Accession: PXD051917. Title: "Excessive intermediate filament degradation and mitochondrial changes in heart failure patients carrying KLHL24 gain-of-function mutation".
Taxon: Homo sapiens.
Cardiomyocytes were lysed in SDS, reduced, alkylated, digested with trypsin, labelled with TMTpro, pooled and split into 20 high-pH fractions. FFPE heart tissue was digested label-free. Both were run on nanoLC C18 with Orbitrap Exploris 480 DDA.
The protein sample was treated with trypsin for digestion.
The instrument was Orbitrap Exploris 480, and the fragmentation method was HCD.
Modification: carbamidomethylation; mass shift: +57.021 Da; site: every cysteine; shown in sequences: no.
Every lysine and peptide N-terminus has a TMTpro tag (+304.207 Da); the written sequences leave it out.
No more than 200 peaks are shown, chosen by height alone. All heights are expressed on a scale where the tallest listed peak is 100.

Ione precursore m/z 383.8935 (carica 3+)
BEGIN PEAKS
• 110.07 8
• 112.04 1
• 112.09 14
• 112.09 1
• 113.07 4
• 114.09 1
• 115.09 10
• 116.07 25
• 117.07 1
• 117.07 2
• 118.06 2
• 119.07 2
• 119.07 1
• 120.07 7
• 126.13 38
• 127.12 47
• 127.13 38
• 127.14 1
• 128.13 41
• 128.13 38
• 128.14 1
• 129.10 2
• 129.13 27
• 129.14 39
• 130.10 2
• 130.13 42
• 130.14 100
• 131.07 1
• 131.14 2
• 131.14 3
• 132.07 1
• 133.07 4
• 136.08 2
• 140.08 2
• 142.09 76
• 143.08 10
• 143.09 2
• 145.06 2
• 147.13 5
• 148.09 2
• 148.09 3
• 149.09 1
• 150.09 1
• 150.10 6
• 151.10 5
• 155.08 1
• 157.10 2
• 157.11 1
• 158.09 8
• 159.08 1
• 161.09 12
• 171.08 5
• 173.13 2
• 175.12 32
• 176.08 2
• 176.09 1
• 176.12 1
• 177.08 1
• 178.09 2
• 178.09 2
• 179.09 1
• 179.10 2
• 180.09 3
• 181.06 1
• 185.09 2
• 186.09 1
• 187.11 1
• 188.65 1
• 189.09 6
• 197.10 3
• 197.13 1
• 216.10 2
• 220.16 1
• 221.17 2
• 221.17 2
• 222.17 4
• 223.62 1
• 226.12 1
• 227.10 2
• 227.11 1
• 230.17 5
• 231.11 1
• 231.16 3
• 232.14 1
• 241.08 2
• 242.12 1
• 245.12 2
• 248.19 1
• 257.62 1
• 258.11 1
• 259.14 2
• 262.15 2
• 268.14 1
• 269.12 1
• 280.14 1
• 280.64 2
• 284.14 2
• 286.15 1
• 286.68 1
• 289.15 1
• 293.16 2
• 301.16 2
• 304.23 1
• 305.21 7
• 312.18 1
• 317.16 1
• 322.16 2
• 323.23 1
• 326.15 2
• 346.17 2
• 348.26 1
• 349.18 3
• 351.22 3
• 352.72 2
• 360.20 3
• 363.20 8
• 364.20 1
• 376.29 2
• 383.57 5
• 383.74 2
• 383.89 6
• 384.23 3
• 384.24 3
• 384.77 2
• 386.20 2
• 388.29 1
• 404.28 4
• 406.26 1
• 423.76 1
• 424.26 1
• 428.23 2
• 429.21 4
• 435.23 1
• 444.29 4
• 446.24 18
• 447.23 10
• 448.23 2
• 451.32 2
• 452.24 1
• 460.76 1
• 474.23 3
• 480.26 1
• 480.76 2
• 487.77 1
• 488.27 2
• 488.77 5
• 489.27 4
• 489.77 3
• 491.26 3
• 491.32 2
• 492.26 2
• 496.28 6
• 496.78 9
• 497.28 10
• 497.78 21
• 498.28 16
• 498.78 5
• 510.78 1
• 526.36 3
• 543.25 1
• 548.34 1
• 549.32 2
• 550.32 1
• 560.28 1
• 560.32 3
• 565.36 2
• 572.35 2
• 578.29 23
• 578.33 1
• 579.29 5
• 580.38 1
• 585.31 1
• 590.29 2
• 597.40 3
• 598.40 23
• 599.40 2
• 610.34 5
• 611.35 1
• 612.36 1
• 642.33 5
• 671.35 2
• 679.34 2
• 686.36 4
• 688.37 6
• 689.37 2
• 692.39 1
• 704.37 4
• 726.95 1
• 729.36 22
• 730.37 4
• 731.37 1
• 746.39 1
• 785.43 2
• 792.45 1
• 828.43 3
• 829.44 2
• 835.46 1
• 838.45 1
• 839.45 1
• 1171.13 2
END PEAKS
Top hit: VSGRPSSR
Match probability: 99%
Mass error: +0.0 ppm
Matched intensity: 50%
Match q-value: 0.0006
Protein's organism: Homo sapiens
Marked peaks: 175.12: y1 +R, 262.15: y2 +S, 349.18: y3 +S, 446.24: y4 +P, 223.62: y4^2+, 746.39: y7 +SGR, 404.28: b1 +V, 491.32: b2 +S, 548.34: b3 +G, 352.72: b4^2+ +R, 157.11: y1-18, 158.09: y1-17, 245.12: y2-17, 428.23: y4-18, 429.21: y4-17, 585.31: y5-17, 293.16: y5-17^2+, 642.33: y6-17, 729.36: y7-17, 376.29: a1, 383.89: p^3+, 112.09: R-17 immonium, 305.21: tag ion, 126.13: reporter, 127.12: reporter, 127.13: reporter, 127.14: reporter, 128.13: reporter, 128.13: reporter, 128.14: reporter, 129.13: reporter, 129.14: reporter, 130.13: reporter, 130.14: reporter, 131.14: reporter, 131.14: reporter, 176.12: y1 M+1, 384.23: p^3+ M+1, 730.37: y7-17 M+1, 731.37: y7-17 M+2